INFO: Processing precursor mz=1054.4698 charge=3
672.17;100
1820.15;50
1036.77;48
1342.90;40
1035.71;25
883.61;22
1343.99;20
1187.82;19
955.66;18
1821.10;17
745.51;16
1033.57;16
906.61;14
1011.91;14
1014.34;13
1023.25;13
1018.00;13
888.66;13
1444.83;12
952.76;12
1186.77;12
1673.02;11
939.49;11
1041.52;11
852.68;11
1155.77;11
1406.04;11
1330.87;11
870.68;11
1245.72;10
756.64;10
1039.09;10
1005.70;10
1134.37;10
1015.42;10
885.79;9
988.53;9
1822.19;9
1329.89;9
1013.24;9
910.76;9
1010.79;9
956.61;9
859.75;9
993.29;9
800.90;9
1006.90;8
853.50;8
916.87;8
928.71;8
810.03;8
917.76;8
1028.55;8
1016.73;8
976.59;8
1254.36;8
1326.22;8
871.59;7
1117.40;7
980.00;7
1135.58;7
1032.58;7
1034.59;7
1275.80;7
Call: LGLSIDDDVSGDAADVEM[+15.9949]PPLEEGNDAEGSK
Conf.: very likely
Modifications: oxidation on M18 | Molecular formula: C129H205N33O57S | Theoretical neutral mass: 3160.3878 Da | Precursor error: -0.1 ppm | Share of listed intensity explained: 50% | Backbone bonds with an ion: 11 of 30 | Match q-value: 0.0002 | Measured neutral mass: 3160.388 Da | Order not shown by the fragments: L1-V9, S10-D12, P20-L21, E23-K31
Identified fragments:
mz,ion
672.17,y13 2+
1820.15,b18
1036.77,y20-H2O 2+
1342.90,y13
1035.71,y10
1343.99,y13 iso1
1187.82,b12
1821.10,b18 iso1
906.61,y9
888.66,y9-H2O
1444.83,b15
952.76,y18 2+
1673.02,b17
1330.87,y26-H2O 2+
1245.72,y12
1329.89,b14
910.76,b18 2+ or b9-H2O
859.75,y16 2+
928.71,b9
810.03,y15 2+

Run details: Species: Selaginella moellendorffii. Native extract in Tris/NaCl/NP40 buffer; SEC or triple-column ion exchange (PolyWax, PolyWax, PolyCAT) HPLC fractionation; SP3 or ultrafiltration buffer exchange, reduction/alkylation, trypsin digest, C18 desalting; 75 min data-dependent LC-MS/MS on Orbitrap Fusion/Lumos. The sample: run type: fraction series; material: green tissue; extract: native protein extract, size exclusion chromatography; fraction: SEC fraction 12. The digestion used trypsin. Mass spectrometer used: Orbitrap Fusion Lumos. Fragments were measured at unit resolution, so match them within 0.5 m/z.